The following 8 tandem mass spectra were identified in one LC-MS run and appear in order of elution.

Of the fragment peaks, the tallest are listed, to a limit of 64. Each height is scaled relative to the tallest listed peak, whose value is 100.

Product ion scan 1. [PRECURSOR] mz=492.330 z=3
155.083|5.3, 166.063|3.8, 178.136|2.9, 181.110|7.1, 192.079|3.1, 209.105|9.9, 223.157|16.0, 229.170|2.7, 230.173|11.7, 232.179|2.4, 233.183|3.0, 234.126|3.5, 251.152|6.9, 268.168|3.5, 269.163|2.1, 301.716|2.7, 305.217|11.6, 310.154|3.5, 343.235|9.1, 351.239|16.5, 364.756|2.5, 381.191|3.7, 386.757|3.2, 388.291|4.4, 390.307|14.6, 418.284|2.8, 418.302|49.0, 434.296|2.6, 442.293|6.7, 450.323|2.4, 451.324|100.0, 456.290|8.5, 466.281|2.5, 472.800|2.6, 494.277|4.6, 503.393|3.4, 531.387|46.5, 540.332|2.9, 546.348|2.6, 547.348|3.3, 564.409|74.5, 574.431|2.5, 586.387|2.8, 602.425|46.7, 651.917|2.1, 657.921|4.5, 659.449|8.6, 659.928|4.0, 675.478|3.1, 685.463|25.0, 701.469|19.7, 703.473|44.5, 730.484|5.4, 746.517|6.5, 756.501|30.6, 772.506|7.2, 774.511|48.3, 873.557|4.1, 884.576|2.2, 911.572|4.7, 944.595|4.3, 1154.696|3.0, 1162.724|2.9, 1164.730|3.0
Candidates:
* [TMTpro]-IIATAHIK[TMTpro], firm
Chemical formula: C56[13C]14H121N13[15N]4O16
Observed mass: 1473.968 Da
Matched peaks:
- 451.324: y1 +K[TMTpro]
- 564.409: y2 +I
- 701.469: y3 +H
- 351.239: y3++
- 772.506: y4 +A
- 386.757: y4++
- 873.557: y5 +T
- 944.595: y6 +A
- 472.800: y6++
- 418.302: b1 +[TMTpro]-I
- 531.387: b2 +I
- 602.425: b3 +A
- 703.473: b4 +T
- 774.511: b5 +A
- 911.572: b6 +H
- 456.290: b6++
- 434.296: y1-NH3
- 685.463: b4-H2O
- 756.501: b5-H2O
- 390.307: a1
- 503.393: a2
- 574.431: a3
- 675.478: a4
- 746.517: a5
- 181.110: int. AH-CO
- 209.105: int. AH
- 223.157: int. HI-CO
- 251.152: int. HI
- 310.154: int. TAH
- 381.191: int. ATAH
- 305.217: intact tag

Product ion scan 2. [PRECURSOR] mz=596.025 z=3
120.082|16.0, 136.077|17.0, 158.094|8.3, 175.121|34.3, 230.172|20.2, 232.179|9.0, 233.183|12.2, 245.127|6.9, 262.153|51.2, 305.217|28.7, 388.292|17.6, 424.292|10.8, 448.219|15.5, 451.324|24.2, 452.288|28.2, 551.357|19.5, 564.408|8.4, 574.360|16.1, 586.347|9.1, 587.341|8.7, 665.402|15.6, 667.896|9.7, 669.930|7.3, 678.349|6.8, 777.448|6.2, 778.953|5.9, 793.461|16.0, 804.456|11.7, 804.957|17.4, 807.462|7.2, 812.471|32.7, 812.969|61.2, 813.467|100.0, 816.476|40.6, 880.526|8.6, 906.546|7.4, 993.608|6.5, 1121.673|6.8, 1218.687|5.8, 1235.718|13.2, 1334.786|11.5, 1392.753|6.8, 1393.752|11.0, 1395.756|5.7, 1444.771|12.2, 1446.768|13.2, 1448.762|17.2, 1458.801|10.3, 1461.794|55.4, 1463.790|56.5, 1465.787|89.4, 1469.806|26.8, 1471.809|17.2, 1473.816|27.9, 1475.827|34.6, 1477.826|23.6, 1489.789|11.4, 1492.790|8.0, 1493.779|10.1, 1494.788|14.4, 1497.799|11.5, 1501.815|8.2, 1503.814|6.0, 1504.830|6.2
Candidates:
* [TMTpro]-FVNQLK[TMTpro]GESR, firm
Chemical formula: C67[13C]14H134N18[15N]4O22
Observed mass: 1785.053 Da
Matched peaks:
- 175.121: y1 +R
- 262.153: y2 +S
- 448.219: y4 +GE
- 880.526: y5 +K[TMTpro]
- 993.608: y6 +L
- 1121.673: y7 +Q
- 1235.718: y8 +N
- 1334.786: y9 +V
- 667.896: y9++
- 452.288: b1 +[TMTpro]-F
- 551.357: b2 +V
- 665.402: b3 +N
- 793.461: b4 +Q
- 906.546: b5 +L
- 669.930: b6++ +K[TMTpro]
- 158.094: y1-NH3
- 245.127: y2-NH3
- 1218.687: y8-NH3
- 424.292: a1
- 120.082: F immonium
- 305.217: intact tag

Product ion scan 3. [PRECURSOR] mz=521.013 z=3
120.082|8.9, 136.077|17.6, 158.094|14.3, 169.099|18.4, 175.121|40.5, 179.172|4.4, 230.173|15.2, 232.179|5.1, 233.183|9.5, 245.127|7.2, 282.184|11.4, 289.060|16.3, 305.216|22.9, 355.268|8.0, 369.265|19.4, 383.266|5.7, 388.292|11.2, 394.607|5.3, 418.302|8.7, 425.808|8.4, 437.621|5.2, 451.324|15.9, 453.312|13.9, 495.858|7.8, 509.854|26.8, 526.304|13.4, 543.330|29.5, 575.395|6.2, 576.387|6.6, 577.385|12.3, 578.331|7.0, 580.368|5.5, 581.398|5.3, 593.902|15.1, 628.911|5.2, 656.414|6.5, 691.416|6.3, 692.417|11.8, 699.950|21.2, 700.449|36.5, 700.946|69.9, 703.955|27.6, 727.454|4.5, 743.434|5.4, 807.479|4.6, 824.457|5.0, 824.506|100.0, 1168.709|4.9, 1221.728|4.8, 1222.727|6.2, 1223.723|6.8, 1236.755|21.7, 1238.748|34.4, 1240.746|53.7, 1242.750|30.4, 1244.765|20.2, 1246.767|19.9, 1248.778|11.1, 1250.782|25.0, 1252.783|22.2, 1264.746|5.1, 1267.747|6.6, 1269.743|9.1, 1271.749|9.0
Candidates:
* [TMTpro]-K[TMTpro]PALPALSR, firm
Chemical formula: C59[13C]14H127N15[15N]4O17
Observed mass: 1560.017 Da
Matched peaks:
- 175.121: y1 +R
- 543.330: y5
- 656.414: y6 +L
- 727.454: y7 +A
- 824.506: y8 +P
- 369.265: b1++ +[TMTpro]-K[TMTpro]
- 453.312: b3++ +PA
- 509.854: b4++ +L
- 593.902: b6++ +PA
- 158.094: y1-NH3
- 245.127: y2-NH3
- 526.304: y5-NH3
- 807.479: y8-NH3
- 282.184: int. PAL
- 305.216: intact tag

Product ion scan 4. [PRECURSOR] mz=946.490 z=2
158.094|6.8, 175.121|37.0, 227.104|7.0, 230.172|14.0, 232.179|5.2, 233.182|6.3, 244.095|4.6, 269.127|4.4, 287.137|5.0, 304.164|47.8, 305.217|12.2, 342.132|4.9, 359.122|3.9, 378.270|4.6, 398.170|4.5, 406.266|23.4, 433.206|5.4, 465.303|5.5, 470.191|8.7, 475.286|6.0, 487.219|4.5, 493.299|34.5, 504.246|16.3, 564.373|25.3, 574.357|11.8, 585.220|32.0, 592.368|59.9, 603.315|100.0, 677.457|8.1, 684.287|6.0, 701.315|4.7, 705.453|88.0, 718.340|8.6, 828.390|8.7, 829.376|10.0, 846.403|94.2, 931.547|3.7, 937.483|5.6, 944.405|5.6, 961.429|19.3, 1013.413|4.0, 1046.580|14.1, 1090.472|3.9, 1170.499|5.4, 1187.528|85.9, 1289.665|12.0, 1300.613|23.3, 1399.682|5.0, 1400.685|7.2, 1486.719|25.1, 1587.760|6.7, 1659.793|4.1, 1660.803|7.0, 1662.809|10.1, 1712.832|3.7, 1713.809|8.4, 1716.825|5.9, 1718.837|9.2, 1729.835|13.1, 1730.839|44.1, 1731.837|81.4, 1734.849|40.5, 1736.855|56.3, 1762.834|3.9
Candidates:
* [TMTpro]-TSVLPEDQDVAEER, firm
Chemical formula: C73[13C]7H131N19[15N]2O31
Observed mass: 1890.965 Da
Matched peaks:
- 175.121: y1 +R
- 304.164: y2 +E
- 433.206: y3 +E
- 504.246: y4 +A
- 603.315: y5 +V
- 718.340: y6 +D
- 846.403: y7 +Q
- 961.429: y8 +D
- 1090.472: y9 +E
- 1187.528: y10 +P
- 1300.613: y11 +L
- 1399.682: y12 +V
- 1486.719: y13 +S
- 406.266: b1 +[TMTpro]-T
- 493.299: b2 +S
- 592.368: b3 +V
- 705.453: b4 +L
- 931.547: b6 +PE
- 1046.580: b7 +D
- 1289.665: b9 +QD
- 158.094: y1-NH3
- 287.137: y2-NH3
- 487.219: y4-NH3
- 701.315: y6-NH3
- 828.390: y7-H2O
- 829.376: y7-NH3
- 944.405: y8-NH3
- 1170.499: y10-NH3
- 475.286: b2-H2O
- 574.357: b3-H2O
- 378.270: a1
- 465.303: a2
- 564.373: a3
- 677.457: a4
- 937.483: precursor-H2O++
- 227.104: int. PE
- 244.095: int. DQ
- 342.132: int. PED
- 359.122: int. DQD
- 470.191: int. PEDQ
- 585.220: int. PEDQD
- 684.287: int. PEDQDV
- 305.217: intact tag
- 1400.685: y12 13C

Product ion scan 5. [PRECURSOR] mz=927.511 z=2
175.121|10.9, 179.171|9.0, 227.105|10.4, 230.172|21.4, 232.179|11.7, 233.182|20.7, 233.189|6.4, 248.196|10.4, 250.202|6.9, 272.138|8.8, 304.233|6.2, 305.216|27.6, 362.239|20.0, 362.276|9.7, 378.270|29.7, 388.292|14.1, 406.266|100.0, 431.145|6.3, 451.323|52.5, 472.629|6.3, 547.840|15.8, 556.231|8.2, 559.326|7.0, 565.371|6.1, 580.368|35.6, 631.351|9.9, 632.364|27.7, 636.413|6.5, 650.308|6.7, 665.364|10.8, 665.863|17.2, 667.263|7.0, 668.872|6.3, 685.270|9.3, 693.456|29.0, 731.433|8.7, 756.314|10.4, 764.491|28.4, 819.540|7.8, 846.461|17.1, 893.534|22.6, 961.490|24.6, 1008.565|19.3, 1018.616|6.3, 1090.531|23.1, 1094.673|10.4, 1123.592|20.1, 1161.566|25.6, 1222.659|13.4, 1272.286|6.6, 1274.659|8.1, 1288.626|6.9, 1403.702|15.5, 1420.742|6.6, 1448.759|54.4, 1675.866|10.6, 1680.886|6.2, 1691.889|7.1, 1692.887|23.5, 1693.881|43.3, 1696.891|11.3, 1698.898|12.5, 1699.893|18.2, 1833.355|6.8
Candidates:
* [TMTpro]-TPEVDDEALEK[TMTpro], firm
Chemical formula: C68[13C]14H134N14[15N]4O29
Observed mass: 1853.007 Da
Matched peaks:
- 451.323: y1 +K[TMTpro]
- 580.368: y2 +E
- 693.456: y3 +L
- 764.491: y4 +A
- 893.534: y5 +E
- 1008.565: y6 +D
- 1123.592: y7 +D
- 1222.659: y8 +V
- 1448.759: y10 +PE
- 406.266: b1 +[TMTpro]-T
- 632.364: b3 +PE
- 731.433: b4 +V
- 846.461: b5 +D
- 961.490: b6 +D
- 1090.531: b7 +E
- 1161.566: b8 +A
- 1274.659: b9 +L
- 1403.702: b10 +E
- 378.270: a1
- 227.105: int. PE
- 431.145: int. DDEA
- 556.231: int. PEVDD
- 685.270: int. PEVDDE
- 305.216: intact tag

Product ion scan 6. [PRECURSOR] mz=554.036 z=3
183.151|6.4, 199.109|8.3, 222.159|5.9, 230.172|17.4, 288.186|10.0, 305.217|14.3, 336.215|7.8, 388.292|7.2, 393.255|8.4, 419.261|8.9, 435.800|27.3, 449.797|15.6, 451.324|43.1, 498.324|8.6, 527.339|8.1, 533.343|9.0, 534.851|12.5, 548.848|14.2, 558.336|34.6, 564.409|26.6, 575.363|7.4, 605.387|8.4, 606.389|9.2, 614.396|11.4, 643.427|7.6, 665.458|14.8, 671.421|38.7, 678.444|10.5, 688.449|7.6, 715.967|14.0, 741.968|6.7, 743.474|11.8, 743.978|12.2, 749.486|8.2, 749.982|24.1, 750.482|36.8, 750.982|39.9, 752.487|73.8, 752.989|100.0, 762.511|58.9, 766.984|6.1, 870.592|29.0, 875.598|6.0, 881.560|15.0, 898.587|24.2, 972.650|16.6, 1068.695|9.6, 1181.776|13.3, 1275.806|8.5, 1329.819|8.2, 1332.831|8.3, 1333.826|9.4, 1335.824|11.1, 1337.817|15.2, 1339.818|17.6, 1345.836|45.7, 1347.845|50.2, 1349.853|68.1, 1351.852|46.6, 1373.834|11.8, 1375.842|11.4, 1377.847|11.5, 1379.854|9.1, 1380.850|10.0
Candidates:
* [TMTpro]-NRLPLPTIK[TMTpro], firm
Chemical formula: C64[13C]14H136N16[15N]4O18
Observed mass: 1659.086 Da
Matched peaks:
- 451.324: y1 +K[TMTpro]
- 564.409: y2 +I
- 665.458: y3 +T
- 762.511: y4 +P
- 875.598: y5 +L
- 972.650: y6 +P
- 419.261: b1 +[TMTpro]-N
- 575.363: b2 +R
- 288.186: b2++
- 688.449: b3 +L
- 393.255: b4++ +P
- 898.587: b5 +L
- 449.797: b5++
- 498.324: b6++ +P
- 548.848: b7++ +T
- 605.387: b8++ +I
- 558.336: b2-NH3
- 671.421: b3-NH3
- 336.215: b3-NH3++
- 881.560: b5-NH3
- 870.592: a5
- 305.217: intact tag

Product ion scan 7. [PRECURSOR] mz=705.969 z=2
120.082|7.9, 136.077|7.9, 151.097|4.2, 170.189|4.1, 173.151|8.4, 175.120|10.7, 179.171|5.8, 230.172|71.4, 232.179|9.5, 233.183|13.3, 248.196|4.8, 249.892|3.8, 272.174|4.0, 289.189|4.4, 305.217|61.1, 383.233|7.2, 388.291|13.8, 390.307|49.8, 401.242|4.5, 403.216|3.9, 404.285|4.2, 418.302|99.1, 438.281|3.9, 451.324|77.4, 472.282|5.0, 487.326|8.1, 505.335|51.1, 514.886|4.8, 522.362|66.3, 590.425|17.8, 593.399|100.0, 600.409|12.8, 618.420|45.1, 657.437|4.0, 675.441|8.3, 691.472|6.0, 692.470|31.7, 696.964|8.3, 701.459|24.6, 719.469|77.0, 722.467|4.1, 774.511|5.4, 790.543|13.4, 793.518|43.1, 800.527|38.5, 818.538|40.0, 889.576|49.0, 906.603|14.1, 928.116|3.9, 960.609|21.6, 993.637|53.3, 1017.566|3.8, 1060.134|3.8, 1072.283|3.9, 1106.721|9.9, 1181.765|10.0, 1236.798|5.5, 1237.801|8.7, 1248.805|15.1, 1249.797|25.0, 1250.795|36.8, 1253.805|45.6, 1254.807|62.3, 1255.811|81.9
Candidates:
* [TMTpro]-ISLTVAAK[TMTpro], firm
Chemical formula: C52[13C]14H117N11[15N]4O17
Observed mass: 1409.923 Da
Matched peaks:
- 451.324: y1 +K[TMTpro]
- 522.362: y2 +A
- 593.399: y3 +A
- 692.470: y4 +V
- 793.518: y5 +T
- 906.603: y6 +L
- 993.637: y7 +S
- 418.302: b1 +[TMTpro]-I
- 505.335: b2 +S
- 618.420: b3 +L
- 719.469: b4 +T
- 818.538: b5 +V
- 889.576: b6 +A
- 960.609: b7 +A
- 675.441: y4-NH3
- 487.326: b2-H2O
- 600.409: b3-H2O
- 701.459: b4-H2O
- 800.527: b5-H2O
- 390.307: a1
- 590.425: a3
- 691.472: a4
- 790.543: a5
- 696.964: precursor-H2O++
- 401.242: int. SLTV
- 305.217: intact tag

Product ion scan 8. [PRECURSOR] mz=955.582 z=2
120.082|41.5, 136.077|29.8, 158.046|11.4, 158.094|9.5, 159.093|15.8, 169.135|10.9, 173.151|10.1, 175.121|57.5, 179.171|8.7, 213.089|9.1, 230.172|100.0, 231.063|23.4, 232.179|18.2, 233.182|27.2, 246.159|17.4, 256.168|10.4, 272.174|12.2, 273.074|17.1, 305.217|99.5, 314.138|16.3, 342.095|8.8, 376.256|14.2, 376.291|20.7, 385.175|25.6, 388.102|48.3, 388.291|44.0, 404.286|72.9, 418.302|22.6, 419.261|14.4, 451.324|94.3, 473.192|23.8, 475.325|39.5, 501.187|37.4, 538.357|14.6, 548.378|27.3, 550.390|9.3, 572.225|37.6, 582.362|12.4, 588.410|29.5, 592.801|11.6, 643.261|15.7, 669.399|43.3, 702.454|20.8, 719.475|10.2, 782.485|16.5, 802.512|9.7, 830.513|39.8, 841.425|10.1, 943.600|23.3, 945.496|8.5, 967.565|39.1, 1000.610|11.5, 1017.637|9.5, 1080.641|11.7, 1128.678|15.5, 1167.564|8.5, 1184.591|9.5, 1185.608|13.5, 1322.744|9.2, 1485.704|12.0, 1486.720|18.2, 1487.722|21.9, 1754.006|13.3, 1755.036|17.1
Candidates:
* [TMTpro]-VALNQIGQISMK[TMTpro], firm
Chemical formula: C72[13C]14H150N18[15N]4O23S
Observed mass: 1909.149 Da
Matched peaks:
- 451.324: y1 +K[TMTpro]
- 582.362: y2 +M
- 669.399: y3 +S
- 782.485: y4 +I
- 967.565: y6 +GQ
- 1080.641: y7 +I
- 1322.744: y9 +NQ
- 404.286: b1 +[TMTpro]-V
- 475.325: b2 +A
- 588.410: b3 +L
- 702.454: b4 +N
- 830.513: b5 +Q
- 943.600: b6 +I
- 1000.610: b7 +G
- 1128.678: b8 +Q
- 376.291: a1
- 305.217: intact tag

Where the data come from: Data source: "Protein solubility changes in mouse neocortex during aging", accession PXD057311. The sample was obtained from Mus musculus. The protease used was trypsin. Fragmentation was carried out by HCD, with Orbitrap Exploris 480 as the instrument.